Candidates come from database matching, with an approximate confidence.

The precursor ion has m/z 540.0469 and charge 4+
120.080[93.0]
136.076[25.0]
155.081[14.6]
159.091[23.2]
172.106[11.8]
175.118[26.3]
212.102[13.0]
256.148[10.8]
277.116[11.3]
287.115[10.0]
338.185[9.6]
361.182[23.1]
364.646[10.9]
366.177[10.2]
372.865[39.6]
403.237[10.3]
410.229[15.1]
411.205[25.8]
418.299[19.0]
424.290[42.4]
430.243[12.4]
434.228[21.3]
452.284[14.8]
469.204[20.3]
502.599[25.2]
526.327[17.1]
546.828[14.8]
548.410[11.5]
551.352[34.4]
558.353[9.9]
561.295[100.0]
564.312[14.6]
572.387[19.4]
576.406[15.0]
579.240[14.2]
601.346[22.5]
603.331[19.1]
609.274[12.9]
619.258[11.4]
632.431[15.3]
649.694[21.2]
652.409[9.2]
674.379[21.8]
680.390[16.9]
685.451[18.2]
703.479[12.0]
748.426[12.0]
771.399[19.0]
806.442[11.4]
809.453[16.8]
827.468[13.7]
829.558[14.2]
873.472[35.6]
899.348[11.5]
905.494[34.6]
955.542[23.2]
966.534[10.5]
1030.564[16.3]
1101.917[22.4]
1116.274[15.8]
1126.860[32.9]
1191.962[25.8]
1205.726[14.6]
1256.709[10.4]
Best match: [TMTpro]-FVEFFGPGVAQLSIADR (secure)
Formula: C95[13C]7H154N22[15N]2O27; Calculated monoisotopic mass: 2156.1591 Da; Share of listed intensity explained: 34%; Cleavages seen: 9 of 16; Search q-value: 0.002
Fragment ions:
120.080[93.0] immonium F
136.076[25.0] none
155.081[14.6] none
159.091[23.2] none
172.106[11.8] none
175.118[26.3] y1
212.102[13.0] int GPG
256.148[10.8] none
277.116[11.3] none
287.115[10.0] none
338.185[9.6] none
361.182[23.1] y3
364.646[10.9] none
366.177[10.2] none
372.865[39.6] none
403.237[10.3] none
410.229[15.1] none
411.205[25.8] none
418.299[19.0] none
424.290[42.4] a1
430.243[12.4] none
434.228[21.3] none
452.284[14.8] b1
469.204[20.3] none
502.599[25.2] none
526.327[17.1] none
546.828[14.8] none
548.410[11.5] none
551.352[34.4] b2
558.353[9.9] none
561.295[100.0] y5
564.312[14.6] none
572.387[19.4] none
576.406[15.0] none
579.240[14.2] none
601.346[22.5] none
603.331[19.1] none
609.274[12.9] none
619.258[11.4] none
632.431[15.3] none
649.694[21.2] none
652.409[9.2] none
674.379[21.8] y6
680.390[16.9] b3
685.451[18.2] none
703.479[12.0] none
748.426[12.0] none
771.399[19.0] none
806.442[11.4] none
809.453[16.8] b4-H2O
827.468[13.7] b4
829.558[14.2] none
873.472[35.6] y8
899.348[11.5] none
905.494[34.6] none
955.542[23.2] none
966.534[10.5] none
1030.564[16.3] none
1101.917[22.4] none
1116.274[15.8] none
1126.860[32.9] none
1191.962[25.8] none
1205.726[14.6] none
1256.709[10.4] none

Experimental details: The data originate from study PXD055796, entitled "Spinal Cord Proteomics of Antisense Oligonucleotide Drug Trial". The sample originates from Homo sapiens. Sample conditions: run type: fraction series; material: spinal cord tissue; extract: high-pH reversed-phase peptide fraction; fraction: 23. Enzyme used for proteolysis: trypsin. Acquisition: HCD on Orbitrap Astral.